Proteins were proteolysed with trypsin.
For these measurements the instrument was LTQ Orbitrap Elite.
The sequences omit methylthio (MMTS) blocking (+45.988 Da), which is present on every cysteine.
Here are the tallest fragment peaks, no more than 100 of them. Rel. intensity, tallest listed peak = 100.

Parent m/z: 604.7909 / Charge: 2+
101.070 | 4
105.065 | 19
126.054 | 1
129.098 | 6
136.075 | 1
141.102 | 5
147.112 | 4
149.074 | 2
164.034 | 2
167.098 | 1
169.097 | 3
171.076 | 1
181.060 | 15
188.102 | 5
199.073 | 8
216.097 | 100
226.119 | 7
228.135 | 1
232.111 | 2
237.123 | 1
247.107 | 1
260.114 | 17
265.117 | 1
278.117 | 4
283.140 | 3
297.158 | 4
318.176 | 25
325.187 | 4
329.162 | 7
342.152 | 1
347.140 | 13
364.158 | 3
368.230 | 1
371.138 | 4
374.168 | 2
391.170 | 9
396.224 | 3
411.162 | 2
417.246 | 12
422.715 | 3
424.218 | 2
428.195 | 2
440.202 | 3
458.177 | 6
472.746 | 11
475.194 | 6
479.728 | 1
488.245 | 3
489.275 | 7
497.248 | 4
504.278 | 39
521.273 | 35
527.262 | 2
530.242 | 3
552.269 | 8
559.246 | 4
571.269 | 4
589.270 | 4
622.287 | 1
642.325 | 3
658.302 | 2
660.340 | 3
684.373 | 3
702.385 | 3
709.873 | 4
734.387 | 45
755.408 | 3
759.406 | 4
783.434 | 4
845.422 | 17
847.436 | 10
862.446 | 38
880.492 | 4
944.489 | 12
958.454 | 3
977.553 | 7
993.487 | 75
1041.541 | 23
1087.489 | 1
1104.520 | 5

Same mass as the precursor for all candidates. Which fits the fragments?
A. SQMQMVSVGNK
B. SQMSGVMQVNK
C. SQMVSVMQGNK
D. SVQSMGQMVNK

Pick A, SQMQMVSVGNK.

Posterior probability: 0.99
Labelled peaks: 147.112 y1; 318.176 y3; 417.246 y4; 504.278 y5; 734.387 y7; 862.446 y8; 993.487 y9; 497.248 y9++; 216.097 b2; 347.140 b3; 475.194 b4; 845.422 y8-NH3; 422.715 y8-H2O++; 488.245 y9-H2O++; 1104.520 y10-NH3; 552.269 y10-H2O++; 199.073 b2-NH3; 458.177 b4-NH3; 188.102 a2; 101.070 imm. Q
Apparently also in the isolation window: APQVYTIPPPKEQM[Oxidation]AK (3+), giving 169.097 b2; 297.158 b3; 396.224 b4; 622.287 y5; 660.340 b6; 847.436 y7; 944.489 y8; 1041.541 y9